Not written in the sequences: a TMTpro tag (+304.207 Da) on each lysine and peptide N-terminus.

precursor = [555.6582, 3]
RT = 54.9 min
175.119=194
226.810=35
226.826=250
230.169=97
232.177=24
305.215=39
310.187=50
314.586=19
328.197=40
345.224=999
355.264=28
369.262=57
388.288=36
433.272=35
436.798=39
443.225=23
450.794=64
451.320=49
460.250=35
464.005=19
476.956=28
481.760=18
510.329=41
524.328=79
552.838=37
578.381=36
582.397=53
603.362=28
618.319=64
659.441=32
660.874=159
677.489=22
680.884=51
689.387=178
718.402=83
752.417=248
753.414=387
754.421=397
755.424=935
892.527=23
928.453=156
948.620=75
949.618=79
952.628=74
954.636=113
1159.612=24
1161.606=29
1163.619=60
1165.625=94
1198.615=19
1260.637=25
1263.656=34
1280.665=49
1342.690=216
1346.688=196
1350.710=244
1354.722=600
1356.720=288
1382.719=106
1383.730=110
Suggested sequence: KYFGTDGIR (prob. 99%)
Mods: only the fixed ones | Elemental formula: C64[13C]14H123N15[15N]4O20 | Theoretical neutral mass: 1663.9543 Da | Precursor error: -0.9 ppm | Share of listed intensity explained: 28% | Measured neutral mass: 1663.953 Da
Peak assignments: y1 (175.119); y3 (345.224); y4 (460.250); y6 (618.319); y8 (928.453); b1(2+) (369.262); b2(2+) (450.794); b3(2+) (524.328); b4(2+) (552.838); b5(2+) (603.362); b6(2+) (660.874); b7(2+) (689.387); y3-NH3 (328.197); y4-NH3 (443.225); intact tag (305.215)

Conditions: Digestion protease: trypsin. Mass spectrometer: Orbitrap Fusion Lumos.